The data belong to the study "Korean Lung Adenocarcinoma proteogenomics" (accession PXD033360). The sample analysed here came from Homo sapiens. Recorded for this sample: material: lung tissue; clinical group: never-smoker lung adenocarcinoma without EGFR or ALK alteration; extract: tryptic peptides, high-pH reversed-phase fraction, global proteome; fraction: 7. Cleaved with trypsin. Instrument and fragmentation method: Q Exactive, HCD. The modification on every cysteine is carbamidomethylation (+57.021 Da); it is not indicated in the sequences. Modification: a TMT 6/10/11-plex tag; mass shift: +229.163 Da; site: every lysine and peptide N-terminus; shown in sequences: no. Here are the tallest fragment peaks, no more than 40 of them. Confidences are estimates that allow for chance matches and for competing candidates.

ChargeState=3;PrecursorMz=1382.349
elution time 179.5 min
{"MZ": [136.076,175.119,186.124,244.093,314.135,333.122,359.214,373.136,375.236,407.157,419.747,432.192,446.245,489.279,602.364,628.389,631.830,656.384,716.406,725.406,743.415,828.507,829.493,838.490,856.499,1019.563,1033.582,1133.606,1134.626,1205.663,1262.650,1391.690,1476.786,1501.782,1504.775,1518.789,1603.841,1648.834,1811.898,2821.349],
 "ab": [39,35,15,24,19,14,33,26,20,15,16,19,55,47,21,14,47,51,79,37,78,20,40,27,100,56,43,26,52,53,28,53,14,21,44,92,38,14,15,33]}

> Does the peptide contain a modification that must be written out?
Modifications to report: none.

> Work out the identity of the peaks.
175.119 is y1; 375.236 is y3; 489.279 is y4; 602.364 is y5; 716.406 is y6; 829.493 is y7; 1033.582 is y9; 1134.626 is y10; 1205.663 is y11; 1518.789 is y14; 359.214 is b1; 446.245 is b2; 656.384 is b4; 743.415 is b5; 856.499 is b6; 1019.563 is b7; 1133.606 is b8; 1262.650 is b9; 1391.690 is b10; 1504.775 is b11; 1603.841 is b12; 725.406 is b5-H2O; 838.490 is b6-H2O; 628.389 is a4; 828.507 is a6; 1476.786 is a11; 244.093 is NE internal; 314.135 is PTD internal; 333.122 is SMN internal; 373.136 is NEE internal; 407.157 is YNE internal; 432.192 is VSMN internal; 136.076 is immonium Y

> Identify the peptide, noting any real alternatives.
ESPLSLYNEELVSMNVQGDYEPTDATGFININSLR (confidence 0.99)

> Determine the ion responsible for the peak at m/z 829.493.
The ion at m/z 829.493 is y7, corresponding to the last 7 residues (ININSLR), charge 1+.

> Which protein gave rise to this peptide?
Argininosuccinate synthase (ASS1, P00966), residues 364 to 398.

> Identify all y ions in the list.
y1, y3, y4, y5, y6, y7, y9, y10, y11 and y14.